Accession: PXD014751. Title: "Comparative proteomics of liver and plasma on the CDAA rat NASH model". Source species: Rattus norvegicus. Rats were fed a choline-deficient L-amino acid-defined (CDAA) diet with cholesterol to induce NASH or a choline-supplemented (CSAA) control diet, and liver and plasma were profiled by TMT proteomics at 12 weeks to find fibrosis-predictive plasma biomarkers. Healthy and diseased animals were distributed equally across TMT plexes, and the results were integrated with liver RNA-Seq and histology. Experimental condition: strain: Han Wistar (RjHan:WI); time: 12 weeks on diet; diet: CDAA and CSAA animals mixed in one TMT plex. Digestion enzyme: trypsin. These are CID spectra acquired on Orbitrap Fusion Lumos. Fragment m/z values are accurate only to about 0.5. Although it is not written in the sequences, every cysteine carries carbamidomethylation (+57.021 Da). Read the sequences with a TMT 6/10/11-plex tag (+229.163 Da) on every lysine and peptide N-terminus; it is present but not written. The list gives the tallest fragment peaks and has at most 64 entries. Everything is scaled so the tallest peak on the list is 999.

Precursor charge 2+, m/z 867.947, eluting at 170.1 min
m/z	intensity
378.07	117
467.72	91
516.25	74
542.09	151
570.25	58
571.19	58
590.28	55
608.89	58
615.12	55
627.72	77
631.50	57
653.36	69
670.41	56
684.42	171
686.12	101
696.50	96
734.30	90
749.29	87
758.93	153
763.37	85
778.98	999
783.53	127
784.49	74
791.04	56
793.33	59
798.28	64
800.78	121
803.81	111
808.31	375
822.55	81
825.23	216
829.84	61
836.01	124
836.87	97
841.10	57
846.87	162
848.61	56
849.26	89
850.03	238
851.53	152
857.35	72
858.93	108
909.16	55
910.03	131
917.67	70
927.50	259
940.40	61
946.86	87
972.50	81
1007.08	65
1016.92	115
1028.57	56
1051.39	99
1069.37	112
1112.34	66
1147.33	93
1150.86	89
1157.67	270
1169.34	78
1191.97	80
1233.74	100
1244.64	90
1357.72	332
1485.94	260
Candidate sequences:
1. VNQIGSVTESLQAC - weak
2. VNQIGSVTESIQAC - weak
Matched peaks under the best match: y7 (808.31), b11 (1357.72), b9 (1157.67), b7 (927.50), b4 (684.42), y3 (378.07), p-H2O^2 (858.93), y10 (1051.39), b10 (1244.64), b3 (571.19), b8 (1028.57)